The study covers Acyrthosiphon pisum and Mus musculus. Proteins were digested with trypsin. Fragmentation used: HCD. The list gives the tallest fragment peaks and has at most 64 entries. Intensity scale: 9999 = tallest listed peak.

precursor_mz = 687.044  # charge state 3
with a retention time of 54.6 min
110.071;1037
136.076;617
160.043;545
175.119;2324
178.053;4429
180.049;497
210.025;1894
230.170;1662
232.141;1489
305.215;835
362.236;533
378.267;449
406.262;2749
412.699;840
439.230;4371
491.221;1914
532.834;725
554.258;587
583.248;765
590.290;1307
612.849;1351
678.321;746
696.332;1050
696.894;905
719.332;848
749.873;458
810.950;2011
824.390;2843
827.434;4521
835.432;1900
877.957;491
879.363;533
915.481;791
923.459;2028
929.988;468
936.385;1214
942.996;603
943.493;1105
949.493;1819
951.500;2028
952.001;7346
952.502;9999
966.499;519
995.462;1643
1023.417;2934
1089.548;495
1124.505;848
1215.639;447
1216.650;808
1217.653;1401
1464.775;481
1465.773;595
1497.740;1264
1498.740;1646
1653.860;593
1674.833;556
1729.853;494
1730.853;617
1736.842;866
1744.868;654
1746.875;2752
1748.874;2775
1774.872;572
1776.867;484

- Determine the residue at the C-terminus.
  Arginine [R].

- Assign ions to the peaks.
  m/z 175.119: y1 +R
m/z 439.230: y3 +YT
m/z 554.258: y4 +D
m/z 835.432: y7 +PAI
m/z 995.462: y8 +C(+57.02)
m/z 1124.505: y9 +E
m/z 1653.860: y11 +PK(+304.21)
m/z 827.434: y11++
m/z 406.262: b1 +(+304.21)-T
m/z 532.834: b4++ +PK(+304.21)E
m/z 612.849: b5++ +C(+57.02)
m/z 696.894: b7++ +PA
m/z 810.950: b9++ +ID
m/z 378.267: a1
m/z 136.076: Imm-Y
m/z 305.215: intact tag

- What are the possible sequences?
  (+304.21)-TPK(+304.21)EC(+57.02)PAIDYTR (prob. 99%)